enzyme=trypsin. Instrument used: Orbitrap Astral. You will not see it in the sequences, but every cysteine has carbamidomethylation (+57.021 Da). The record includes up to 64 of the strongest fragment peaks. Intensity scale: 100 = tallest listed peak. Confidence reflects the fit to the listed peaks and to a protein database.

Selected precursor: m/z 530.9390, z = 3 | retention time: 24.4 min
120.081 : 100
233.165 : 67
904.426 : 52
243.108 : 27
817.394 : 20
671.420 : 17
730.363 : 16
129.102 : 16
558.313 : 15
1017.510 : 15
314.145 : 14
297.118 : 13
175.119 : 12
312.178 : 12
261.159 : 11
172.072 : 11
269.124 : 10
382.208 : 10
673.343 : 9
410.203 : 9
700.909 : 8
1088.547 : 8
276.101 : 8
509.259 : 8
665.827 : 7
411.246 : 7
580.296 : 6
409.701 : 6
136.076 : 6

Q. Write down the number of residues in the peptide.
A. 15 amino acid residues.

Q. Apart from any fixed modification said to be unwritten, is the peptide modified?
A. No modifications to list.

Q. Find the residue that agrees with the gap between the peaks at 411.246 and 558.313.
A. gap=147.067; residue=phenylalanine (F); residue mass=147.068

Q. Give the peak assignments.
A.
m/z 120.081: Imm-F
m/z 172.072: internal-GN
m/z 175.119: y1
m/z 233.165: a2
m/z 243.108: internal-GNA
m/z 261.159: b2
m/z 312.178: y2
m/z 314.145: internal-GNAA
m/z 411.246: y3
m/z 509.259: y9(2+)
m/z 558.313: y4
m/z 580.296: y11(2+)
m/z 665.827: y13(2+)
m/z 673.343: y5
m/z 730.363: y6
m/z 817.394: y7
m/z 904.426: y8
m/z 1017.510: y9
m/z 1088.547: y10

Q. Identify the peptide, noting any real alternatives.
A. FLGNAALSSGDFVHR
Assignment confidence: secure

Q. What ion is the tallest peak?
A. mz=120.081; ion=Imm-F; description=the immonium ion of phenylalanine